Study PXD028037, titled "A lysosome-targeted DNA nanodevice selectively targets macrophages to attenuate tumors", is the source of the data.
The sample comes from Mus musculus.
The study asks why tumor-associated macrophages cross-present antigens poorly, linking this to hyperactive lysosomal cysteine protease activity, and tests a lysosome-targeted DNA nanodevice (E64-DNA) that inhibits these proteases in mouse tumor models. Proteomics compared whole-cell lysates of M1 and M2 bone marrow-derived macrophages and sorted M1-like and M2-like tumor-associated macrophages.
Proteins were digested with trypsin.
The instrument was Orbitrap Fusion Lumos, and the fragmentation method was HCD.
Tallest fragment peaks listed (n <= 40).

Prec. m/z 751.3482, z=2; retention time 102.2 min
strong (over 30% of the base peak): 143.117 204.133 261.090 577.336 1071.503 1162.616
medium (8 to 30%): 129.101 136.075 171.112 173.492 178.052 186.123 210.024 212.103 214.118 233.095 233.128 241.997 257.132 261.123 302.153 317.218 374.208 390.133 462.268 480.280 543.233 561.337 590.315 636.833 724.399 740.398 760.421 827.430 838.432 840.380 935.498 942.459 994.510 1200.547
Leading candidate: GIMEEDSYPYIGK
Probability correct: 99%
Mods: none
Formula: C67H100N14O23S
Calculated monoisotopic mass: 1500.6806 Da
Precursor error: +0.8 ppm
Bond coverage: 10 of 12
Protein match: Pro-cathepsin H (Ctsh, P49935)
Location: 196-208
Organism: Mus musculus
Measured neutral mass: 1500.682 Da
Explained peaks: y1-H2O+ at 129.101, immonium Y at 136.075, a2+ at 143.117, b2+ at 171.112, y2-H2O+ at 186.123, y2+ at 204.133, internal ME-CO at 233.095, internal YP-CO at 233.128, internal ME at 261.090, internal YP at 261.123, b3+ at 302.153, y3+ at 317.218, internal PYI at 374.208, internal MEE at 390.133, y4-H2O+ at 462.268, y4+ at 480.280, y5+ at 577.336, y6+ at 740.398, y7+ at 827.430, y8+ at 942.459, y9+ at 1071.503, y10+ at 1200.547